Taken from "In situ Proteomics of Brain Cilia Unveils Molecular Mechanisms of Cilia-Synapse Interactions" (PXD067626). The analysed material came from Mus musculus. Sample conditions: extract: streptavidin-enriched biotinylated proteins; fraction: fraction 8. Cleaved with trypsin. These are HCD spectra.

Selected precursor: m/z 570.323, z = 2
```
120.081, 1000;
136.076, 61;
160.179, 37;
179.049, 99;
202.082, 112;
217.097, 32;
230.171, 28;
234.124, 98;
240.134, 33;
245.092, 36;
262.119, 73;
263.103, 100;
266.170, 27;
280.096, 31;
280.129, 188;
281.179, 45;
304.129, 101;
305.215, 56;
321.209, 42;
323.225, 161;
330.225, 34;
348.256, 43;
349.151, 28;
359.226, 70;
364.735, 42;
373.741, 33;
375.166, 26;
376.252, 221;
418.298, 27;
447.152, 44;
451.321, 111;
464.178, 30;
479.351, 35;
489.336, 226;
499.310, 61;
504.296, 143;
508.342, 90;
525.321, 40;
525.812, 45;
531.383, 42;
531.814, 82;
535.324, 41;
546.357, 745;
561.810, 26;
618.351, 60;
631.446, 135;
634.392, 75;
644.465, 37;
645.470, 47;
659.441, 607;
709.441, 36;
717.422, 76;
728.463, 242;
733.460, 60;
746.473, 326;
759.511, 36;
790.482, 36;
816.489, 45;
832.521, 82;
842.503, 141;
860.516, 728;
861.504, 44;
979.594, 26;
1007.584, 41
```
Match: [+304.2071]-ALGLSNFN
Estimated probability: 50%
Could also be: [+304.2071]-ALGISNFN - 50%
I/L variants: identical fragment masses.
Fragment assignments for the first candidate:
- 120.08: imm. F
- 202.08: internal SN
- 262.12: y2-H2O
- 263.10: y2-NH3
- 280.13: y2
- 305.22: whole tag
- 348.26: a1
- 349.15: internal SNF
- 376.25: b1
- 464.18: y4-NH3
- 489.34: b2
- 546.36: b3
- 561.81: p-NH3²⁺
- 631.45: a4
- 659.44: b4
- 728.46: b5-H2O
- 746.47: b5
- 832.52: a6
- 842.50: b6-H2O
- 860.52: b6
- 979.59: a7
- 1007.58: b7